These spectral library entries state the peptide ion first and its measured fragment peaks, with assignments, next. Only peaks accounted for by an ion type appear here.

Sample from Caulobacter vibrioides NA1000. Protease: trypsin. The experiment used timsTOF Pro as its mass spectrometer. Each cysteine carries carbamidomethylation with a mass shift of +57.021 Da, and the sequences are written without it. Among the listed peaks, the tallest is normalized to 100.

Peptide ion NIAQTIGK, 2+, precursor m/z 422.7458
> 299.2062=2 y(3)-H2O
> 301.1494=22 internal AQT
> 317.2167=17 y(3)
> 418.2650=15 y(4)
> 528.3082=6 y(5)-H2O
> 529.2985=33 y(5)-NH3
> 546.3215=4 y(5)
> 617.3603=100 y(6)
> 730.4476=4 y(7)
Match confidence: confident, 99%

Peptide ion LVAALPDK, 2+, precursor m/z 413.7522
> 262.1367=18 y(2)
> 341.1837=4 y(3)-H2O
> 353.2198=2 internal AALP
> 359.1904=72 y(3)
> 472.2784=25 y(4)
> 543.3134=19 y(5)
> 614.3508=100 y(6)
> 713.4216=21 y(7)
Match confidence: confident, 99%

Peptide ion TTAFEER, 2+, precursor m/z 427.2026
> 277.1146=3 internal FE
> 287.1347=6 y(2)-NH3
> 304.1573=14 y(2)
> 433.2018=13 y(3)
> 563.2458=8 y(4)-NH3
> 580.2679=52 y(4)
> 634.2775=4 y(5)-NH3
> 651.3096=100 y(5)
> 752.3528=32 y(6)
Match confidence: confident, 99%

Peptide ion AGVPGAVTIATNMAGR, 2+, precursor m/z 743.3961
> 325.1818=2 b(4)
> 453.2456=5 b(6)
> 552.3100=4 b(7)
> 620.8268=3 y(13)-H2O 2+
> 621.3291=5 y(13)-NH3 2+
> 649.3132=6 y(6)
> 679.3685=2 y(14) 2+
> 679.8638=2 y(14) 2+ iso1
> 720.3394=12 y(7)
> 766.4361=2 b(9)
> 833.4338=7 y(8)
> 934.4733=13 y(9)
> 1015.5289=3 y(10)-H2O
> 1033.5522=3 y(10)
> 1086.5830=6 y(11)-H2O
> 1104.5778=4 y(11)
> 1258.6544=100 y(13)
Match confidence: confident, 99%